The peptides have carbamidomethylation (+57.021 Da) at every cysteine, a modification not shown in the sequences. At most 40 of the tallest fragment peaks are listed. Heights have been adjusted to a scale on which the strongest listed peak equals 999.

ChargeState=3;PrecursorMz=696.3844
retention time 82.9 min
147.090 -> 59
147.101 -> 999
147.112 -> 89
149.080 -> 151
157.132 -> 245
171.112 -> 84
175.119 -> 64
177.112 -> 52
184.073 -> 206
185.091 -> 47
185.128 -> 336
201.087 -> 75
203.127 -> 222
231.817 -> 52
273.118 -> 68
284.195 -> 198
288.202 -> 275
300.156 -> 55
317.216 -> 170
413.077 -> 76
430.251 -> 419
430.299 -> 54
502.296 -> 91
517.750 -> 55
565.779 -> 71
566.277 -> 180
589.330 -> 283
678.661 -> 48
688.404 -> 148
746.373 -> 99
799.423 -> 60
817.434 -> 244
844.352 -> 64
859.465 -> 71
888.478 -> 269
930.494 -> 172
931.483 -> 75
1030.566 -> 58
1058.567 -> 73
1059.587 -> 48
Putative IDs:
#1 ALVFGEELAVAVAEVSGQLGK [confident, 99%]
Modifications: none
Bonds covered: 13 of 20
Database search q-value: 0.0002
Ion assignments: 147.11 = y(1); 317.22 = y(3); 502.30 = y(5); 589.33 = y(6); 688.40 = y(7); 817.43 = y(8); 888.48 = y(9); 1058.57 = y(11); 185.13 = b(2); 284.20 = b(3); 746.37 = b(7); 859.47 = b(8); 930.49 = b(9); 799.42 = y(8)-H2O; 157.13 = a(2); 171.11 = int AV; 201.09 = int AE; 273.12 = int SGQ; 300.16 = int VAE

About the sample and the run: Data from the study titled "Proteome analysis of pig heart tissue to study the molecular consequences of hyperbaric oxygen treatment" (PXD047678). Sample species: Sus scrofa domesticus. Conditions of this sample: material: heart tissue (left ventricle); treatment: control (normobaric ventilation); extract: Triton X-100 insoluble pellet (myofilaments). The digest was prepared with trypsin. These are HCD spectra acquired on Q Exactive.